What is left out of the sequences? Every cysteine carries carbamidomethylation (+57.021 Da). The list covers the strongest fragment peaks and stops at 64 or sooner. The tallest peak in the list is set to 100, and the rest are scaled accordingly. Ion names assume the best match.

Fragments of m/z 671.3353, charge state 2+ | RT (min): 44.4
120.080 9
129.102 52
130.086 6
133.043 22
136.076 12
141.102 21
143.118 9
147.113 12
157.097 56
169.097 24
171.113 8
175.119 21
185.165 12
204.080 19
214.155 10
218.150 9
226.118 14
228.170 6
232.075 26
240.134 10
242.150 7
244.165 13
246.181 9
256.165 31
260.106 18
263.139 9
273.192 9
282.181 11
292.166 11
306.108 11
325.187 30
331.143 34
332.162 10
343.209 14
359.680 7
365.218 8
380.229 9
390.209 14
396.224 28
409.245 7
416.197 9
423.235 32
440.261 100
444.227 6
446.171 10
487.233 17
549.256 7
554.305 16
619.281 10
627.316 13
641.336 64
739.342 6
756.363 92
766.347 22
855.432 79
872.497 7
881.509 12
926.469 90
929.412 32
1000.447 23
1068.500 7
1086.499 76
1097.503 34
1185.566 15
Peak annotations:
175.119 → y1
343.209 → y3
440.261 → y4
554.305 → y5
641.336 → y6
756.363 → y7
855.432 → y8
926.469 → y9
1086.499 → y10
1185.566 → y11
157.097 → b1
256.165 → b2
416.197 → b3
487.233 → b4
423.235 → y4-NH3
739.342 → y7-NH3
129.102 → a1
228.170 → a2
141.102 → internal-PA-CO
143.118 → internal-AV-CO
169.097 → internal-PA
171.113 → internal-AV
204.080 → internal-CA-CO
232.075 → internal-CA
260.106 → internal-VC
331.143 → internal-VCA
446.171 → internal-CAVD
133.043 → imm(C(cam))
Suggested sequence: [+43.0058]-LVCAVDSNPPAR - very high
PTMs: carbamylation on the N-terminus
Precursor mass error: +4.0 ppm
Cleavages seen: 10 of 11

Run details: The biological material was derived from Homo sapiens. The sample: clinical group: histologically normal; time: adult; material: monocytes; extract: basic reversed-phase peptide fractionation; method: basic reversed-phase fractionation, LTQ Orbitrap Elite; fraction: 16. The peptides come from proteins digested with trypsin. Ions fragmented via HCD.